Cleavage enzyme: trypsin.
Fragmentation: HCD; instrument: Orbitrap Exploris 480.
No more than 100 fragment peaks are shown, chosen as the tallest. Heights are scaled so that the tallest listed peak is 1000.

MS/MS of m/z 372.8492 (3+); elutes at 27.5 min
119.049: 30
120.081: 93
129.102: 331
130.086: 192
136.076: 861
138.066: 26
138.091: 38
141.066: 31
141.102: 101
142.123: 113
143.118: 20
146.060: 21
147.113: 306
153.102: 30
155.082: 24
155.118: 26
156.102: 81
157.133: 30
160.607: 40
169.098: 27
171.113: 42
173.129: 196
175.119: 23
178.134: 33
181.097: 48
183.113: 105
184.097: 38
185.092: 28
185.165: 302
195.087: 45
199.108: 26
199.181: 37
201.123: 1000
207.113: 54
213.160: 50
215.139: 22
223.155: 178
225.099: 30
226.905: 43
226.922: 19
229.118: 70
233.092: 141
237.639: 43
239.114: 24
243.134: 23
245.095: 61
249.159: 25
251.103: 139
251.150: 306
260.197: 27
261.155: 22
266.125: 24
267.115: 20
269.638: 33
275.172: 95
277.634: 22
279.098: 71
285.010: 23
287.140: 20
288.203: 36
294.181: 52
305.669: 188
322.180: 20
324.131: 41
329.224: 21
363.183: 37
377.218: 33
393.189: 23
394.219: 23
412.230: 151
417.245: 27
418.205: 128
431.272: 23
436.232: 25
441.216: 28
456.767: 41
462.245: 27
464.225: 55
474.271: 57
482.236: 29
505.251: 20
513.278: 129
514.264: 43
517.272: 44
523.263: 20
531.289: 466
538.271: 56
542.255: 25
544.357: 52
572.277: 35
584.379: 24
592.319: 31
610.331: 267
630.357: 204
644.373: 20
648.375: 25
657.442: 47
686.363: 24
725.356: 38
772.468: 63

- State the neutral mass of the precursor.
  1115.526 Da. Working: subtract the proton mass 1.00728 from the m/z, then multiply by 3.

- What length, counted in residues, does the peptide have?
  A total of 10 residues.

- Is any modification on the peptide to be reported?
  The answer is no.

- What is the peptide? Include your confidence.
  DLYDPTHGAK, probability 0.99

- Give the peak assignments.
  147.11 -> y1, 275.17 -> y3, 138.09 -> y3^2+, 412.23 -> y4, 513.28 -> y5, 610.33 -> y6, 305.67 -> y6^2+, 725.36 -> y7, 363.18 -> y7^2+, 229.12 -> b2, 129.10 -> y1-18, 130.09 -> y1-17, 394.22 -> y4-18, 592.32 -> y6-18, 201.12 -> a2, 266.13 -> int(HGA), 393.19 -> int(PTHG), 464.23 -> int(PTHGA), 136.08 -> immonium Y

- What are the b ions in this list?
  b2.

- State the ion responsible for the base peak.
  That peak, m/z 201.123, is a2: the first 2 residues (DL), charge 1+, minus CO.

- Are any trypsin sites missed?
  The peptide contains none.

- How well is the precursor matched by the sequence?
  Calculated m/z: 372.8489; error: +0.9 ppm.